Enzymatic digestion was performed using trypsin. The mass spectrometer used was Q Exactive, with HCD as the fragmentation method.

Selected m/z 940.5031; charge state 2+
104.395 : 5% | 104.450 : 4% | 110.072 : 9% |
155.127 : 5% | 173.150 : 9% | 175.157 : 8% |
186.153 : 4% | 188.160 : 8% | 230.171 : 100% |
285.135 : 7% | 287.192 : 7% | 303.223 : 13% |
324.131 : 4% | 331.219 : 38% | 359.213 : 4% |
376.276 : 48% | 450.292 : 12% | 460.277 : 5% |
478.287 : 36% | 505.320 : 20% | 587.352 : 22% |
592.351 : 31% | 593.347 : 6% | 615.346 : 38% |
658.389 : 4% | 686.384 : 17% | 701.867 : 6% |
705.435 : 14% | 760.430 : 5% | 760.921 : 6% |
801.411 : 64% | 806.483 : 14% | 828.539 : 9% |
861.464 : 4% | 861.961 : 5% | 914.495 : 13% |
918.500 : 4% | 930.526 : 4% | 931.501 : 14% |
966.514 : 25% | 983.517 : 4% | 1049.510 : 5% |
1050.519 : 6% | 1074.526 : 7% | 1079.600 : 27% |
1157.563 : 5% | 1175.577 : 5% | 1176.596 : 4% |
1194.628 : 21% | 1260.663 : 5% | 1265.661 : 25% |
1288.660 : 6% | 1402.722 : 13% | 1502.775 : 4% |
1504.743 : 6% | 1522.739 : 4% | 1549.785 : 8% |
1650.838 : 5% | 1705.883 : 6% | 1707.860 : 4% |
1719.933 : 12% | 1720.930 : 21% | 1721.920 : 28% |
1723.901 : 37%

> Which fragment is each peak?
y1 = 376.276 | y2 = 505.320 | y3 = 592.351 | y4 = 705.435 | y5 = 806.483 | y6 = 966.514 | y7 = 1079.600 | y8 = 1194.628 | y9 = 1265.661 | y10 = 1402.722 | y10 2+ = 701.867 | y11 = 1549.785 | b1 = 331.219 | b2 = 478.287 | b3 = 615.346 | b4 = 686.384 | b5 = 801.411 | b6 = 914.495 | b7 = 1074.526 | b8 = 1175.577 | b9 = 1288.660 | b11 = 1504.743 | b2-H2O = 460.277 | b8-H2O = 1157.563 | a1 = 303.223 | a2 = 450.292 | a3 = 587.352 | a4 = 658.389 | a9 = 1260.663 | p-H2O 2+ = 931.501 | int FH = 285.135 | int HAD = 324.131 | immonium H = 110.072 | whole tag = 230.171

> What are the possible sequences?
[TMT6plex]-TFHADIC[Carbamidomethyl]TLSEK[TMT6plex] (prob. 0.99)

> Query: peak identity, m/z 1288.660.
m/z 1288.660 = b9; the first 9 residues (TFHADICTL), charge 1+.

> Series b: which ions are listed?
b1, b2, b3, b4, b5, b6, b7, b8, b9 and b11.

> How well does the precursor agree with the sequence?
Taking 940.5030 as the calculated m/z, the error equals +0.1 ppm.